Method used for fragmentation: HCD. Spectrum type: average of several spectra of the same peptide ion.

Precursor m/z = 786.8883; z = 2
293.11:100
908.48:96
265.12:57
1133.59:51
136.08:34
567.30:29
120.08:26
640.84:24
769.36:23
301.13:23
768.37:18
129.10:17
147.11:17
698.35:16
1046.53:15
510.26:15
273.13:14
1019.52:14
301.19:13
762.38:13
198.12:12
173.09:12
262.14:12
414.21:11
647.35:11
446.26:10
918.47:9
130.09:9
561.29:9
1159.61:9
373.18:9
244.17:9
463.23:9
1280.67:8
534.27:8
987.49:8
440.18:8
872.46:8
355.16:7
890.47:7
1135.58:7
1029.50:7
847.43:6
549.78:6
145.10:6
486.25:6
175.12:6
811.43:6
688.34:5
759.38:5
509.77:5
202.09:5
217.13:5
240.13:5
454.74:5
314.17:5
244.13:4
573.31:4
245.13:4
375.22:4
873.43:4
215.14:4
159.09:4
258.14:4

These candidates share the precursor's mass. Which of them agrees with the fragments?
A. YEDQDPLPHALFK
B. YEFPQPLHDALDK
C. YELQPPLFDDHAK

YEFPQPLHDALDK, labeled B. In terms of matched b and y ions, the counts are 4 for A, 15 for B and 5 for C.

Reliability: 99%
Assignments: 120.08 -> imm. F; 129.10 -> y1-H2O; 130.09 -> y1-NH3; 136.08 -> imm. Y; 147.11 -> y1; 217.13 -> int(FP-CO); 244.13 -> y2-H2O; 245.13 -> int(FP); 262.14 -> y2; 265.12 -> a2; 293.11 -> b2; 373.18 -> int(FPQ); 375.22 -> y3; 440.18 -> b3; 446.26 -> y4; 454.74 -> y8++; 463.23 -> int(PLHD); 509.77 -> y9-H2O++; 510.26 -> y9-NH3++; 534.27 -> int(PLHDA); 561.29 -> y5; 567.30 -> y10++; 573.31 -> int(PQPLH); 640.84 -> y11++; 647.35 -> int(PLHDAL); 688.34 -> int(PQPLHD); 698.35 -> y6; 811.43 -> y7; 890.47 -> y8-H2O; 908.48 -> y8; 1019.52 -> y9-NH3; 1133.59 -> y10; 1280.67 -> y11